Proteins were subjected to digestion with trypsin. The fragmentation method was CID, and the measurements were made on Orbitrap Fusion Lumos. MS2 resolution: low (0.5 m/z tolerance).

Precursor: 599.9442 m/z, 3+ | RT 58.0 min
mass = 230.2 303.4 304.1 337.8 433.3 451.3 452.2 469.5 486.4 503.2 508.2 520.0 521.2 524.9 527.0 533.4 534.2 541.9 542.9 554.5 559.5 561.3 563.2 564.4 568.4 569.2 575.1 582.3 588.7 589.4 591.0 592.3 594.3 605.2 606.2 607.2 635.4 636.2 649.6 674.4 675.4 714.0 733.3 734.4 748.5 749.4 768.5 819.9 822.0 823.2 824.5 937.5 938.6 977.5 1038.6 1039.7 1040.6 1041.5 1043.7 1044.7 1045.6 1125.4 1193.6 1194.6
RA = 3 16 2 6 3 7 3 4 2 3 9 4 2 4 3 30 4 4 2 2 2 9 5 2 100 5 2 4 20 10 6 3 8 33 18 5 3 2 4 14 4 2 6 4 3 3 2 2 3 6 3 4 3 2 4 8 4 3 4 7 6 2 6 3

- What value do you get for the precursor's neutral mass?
  1796.811 Da, found by subtracting 1.00728 from the m/z and multiplying the difference by 3.

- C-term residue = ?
  The residue is arginine (R).

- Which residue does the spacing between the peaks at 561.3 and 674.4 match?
  That is a gap of 113.1, so it matches leucine or isoleucine (L/I) (residue mass 113.1).

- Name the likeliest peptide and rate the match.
  1. (+304.21)-QQIC(+45.99)NQQPPC(+45.99)SR 99%

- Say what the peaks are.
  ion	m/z
y4	508.2
y5	605.2
y5²⁺	303.4
y6	733.3
b1	433.3
b2	561.3
b3	674.4
b5	937.5
b7	1193.6
b6²⁺ or a2	533.4
b7-H2O²⁺ or b7-NH3²⁺	588.7
y5 13C	606.2
b3 13C	675.4
b5 13C	938.6
b7 13C	1194.6